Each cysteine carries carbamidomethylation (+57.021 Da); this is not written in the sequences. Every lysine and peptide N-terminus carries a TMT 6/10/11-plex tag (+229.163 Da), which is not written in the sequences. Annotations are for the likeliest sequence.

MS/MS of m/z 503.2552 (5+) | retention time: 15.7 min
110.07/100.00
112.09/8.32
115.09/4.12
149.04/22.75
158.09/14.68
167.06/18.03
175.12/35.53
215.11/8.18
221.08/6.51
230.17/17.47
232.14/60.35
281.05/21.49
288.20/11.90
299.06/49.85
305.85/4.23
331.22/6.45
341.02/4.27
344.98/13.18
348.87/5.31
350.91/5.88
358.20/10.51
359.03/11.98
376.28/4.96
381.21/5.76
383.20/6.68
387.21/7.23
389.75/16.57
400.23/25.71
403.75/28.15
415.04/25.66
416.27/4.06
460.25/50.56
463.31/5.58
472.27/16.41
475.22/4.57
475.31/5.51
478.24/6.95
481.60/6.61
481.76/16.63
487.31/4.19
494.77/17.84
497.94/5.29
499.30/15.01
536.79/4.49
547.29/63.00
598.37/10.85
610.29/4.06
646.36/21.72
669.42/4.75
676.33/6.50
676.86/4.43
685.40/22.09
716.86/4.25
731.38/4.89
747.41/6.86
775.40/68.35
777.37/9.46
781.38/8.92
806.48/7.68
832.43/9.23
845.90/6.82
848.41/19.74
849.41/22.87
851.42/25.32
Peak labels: 175.12: y1 +R | 400.23: y3 +PQ | 499.30: y4 +V | 598.37: y5 +V | 685.40: y6 +S | 669.42: b4 | 806.48: b5 +H | 403.75: b5++ | 472.27: b6++ +H | 536.79: b7++ +E | 358.20: b7+++ | 387.21: b8+++ +S | 716.86: b11++ +SEG | 478.24: b11+++ | 781.38: b12++ +E | 845.90: b13++ +E | 158.09: y1-NH3 | 383.20: y3-NH3 | 110.07: imm(H) | 112.09: imm(R-NH3) | 230.17: intact tag
Possible sequences:
* RSPVHHESSEGEEHSVVPQR 0.99
Modifications: only the fixed ones | Molecular formula: C102[13C]4H167N34[15N]O36 | Precursor mass error: -0.8 ppm | Explained intensity: 34% | Bond coverage: 13 of 19 | Protein match: Filaggrin family member 2 (Flg2, A0AAA9WWH7) | Location: 1873-1892 | Neutral mass: 2511.240 Da | Stretches of unproven order: R1-V4, S9-G11, P18-Q19

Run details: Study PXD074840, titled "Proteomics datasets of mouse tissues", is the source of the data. The sample is from Mus musculus. Sample conditions: strain: C57BL/6N; sex: male and female mixed in TMT set. Digestion of the proteins employed trypsin. Instrument: Orbitrap Exploris 240, HCD.